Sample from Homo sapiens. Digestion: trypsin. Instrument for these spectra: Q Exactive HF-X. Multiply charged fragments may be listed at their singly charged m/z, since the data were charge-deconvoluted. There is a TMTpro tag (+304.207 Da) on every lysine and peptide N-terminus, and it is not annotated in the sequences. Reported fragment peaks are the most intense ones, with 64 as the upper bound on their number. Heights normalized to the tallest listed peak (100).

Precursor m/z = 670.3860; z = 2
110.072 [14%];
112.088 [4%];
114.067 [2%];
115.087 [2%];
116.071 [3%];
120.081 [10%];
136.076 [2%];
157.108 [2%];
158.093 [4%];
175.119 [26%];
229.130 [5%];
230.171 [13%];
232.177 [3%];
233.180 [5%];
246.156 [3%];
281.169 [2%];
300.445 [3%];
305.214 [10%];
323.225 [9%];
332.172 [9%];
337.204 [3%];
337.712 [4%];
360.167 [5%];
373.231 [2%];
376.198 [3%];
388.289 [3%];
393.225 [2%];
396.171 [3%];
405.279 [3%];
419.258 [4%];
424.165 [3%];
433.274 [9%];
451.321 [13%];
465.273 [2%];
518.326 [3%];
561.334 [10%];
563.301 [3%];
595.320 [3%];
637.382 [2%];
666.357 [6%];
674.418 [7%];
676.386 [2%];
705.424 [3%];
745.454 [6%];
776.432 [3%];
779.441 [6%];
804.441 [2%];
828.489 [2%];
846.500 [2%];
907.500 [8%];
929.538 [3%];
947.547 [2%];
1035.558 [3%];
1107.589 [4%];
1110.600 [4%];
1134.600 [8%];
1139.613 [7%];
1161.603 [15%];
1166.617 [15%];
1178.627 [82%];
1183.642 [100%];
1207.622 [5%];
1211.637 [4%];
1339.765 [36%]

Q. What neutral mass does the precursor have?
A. 1338.757 Da, found by subtracting 1.00728 from the m/z and multiplying the difference by 2.

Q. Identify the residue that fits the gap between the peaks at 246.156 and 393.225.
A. Gap 147.069: phenylalanine (F), residue mass 147.068.

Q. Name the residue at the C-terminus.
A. Arginine, symbol R.

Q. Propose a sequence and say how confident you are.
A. QQIATTFAR
Confidence in the match: 0.99

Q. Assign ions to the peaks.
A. 175.119 -> y1, 246.156 -> y2, 393.225 -> y3, 595.320 -> y5, 666.357 -> y6, 779.441 -> y7, 907.500 -> y8, 433.274 -> b1, 561.334 -> b2, 674.418 -> b3, 745.454 -> b4, 846.500 -> b5, 947.547 -> b6, 157.108 -> y1-18, 158.093 -> y1-17, 229.130 -> y2-17, 376.198 -> y3-17, 828.489 -> b5-18, 929.538 -> b6-18, 405.279 -> a1, 1339.765 -> parent, 112.088 -> immonium R-17, 120.081 -> immonium F, 305.214 -> intact tag

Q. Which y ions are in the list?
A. y1, y2, y3, y5, y6, y7 and y8.